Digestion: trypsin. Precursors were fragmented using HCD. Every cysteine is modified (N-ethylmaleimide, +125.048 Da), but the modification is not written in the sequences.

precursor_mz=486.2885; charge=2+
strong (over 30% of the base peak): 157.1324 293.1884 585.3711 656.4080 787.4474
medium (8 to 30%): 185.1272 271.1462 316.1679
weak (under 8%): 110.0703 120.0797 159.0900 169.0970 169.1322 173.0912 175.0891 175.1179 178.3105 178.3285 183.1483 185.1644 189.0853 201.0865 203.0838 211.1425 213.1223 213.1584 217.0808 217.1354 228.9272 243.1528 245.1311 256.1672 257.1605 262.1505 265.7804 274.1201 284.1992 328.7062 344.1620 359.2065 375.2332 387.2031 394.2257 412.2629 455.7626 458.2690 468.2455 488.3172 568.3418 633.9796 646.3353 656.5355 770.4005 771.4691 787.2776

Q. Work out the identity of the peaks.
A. 175.1179 y1 +R | 262.1505 y2 +S | 375.2332 y3 +L | 488.3172 y4 +L | 585.3711 y5 +P | 293.1884 y5 2+ | 656.4080 y6 +A | 328.7062 y6 2+ | 787.4474 y7 +M | 394.2257 y7 2+ | 185.1272 b2 +AL | 316.1679 b3 +M | 387.2031 b4 +A | 568.3418 y5-NH3 | 157.1324 a2 | 359.2065 a4 | 169.0970 int. AP | 175.0891 int. MA-CO | 183.1483 int. PL-CO | 203.0838 int. MA | 211.1425 int. PL | 217.1354 int. LM-CO | 245.1311 int. LM

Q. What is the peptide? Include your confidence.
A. ALMAPLLSR (99%)

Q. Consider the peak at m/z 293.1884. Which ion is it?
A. Peak at m/z 293.1884, assigned y5 2+: the last 5 residues (PLLSR), charge 2+.

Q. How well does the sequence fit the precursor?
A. Compared with the calculated m/z (486.2890), the error amounts to -1.0 ppm.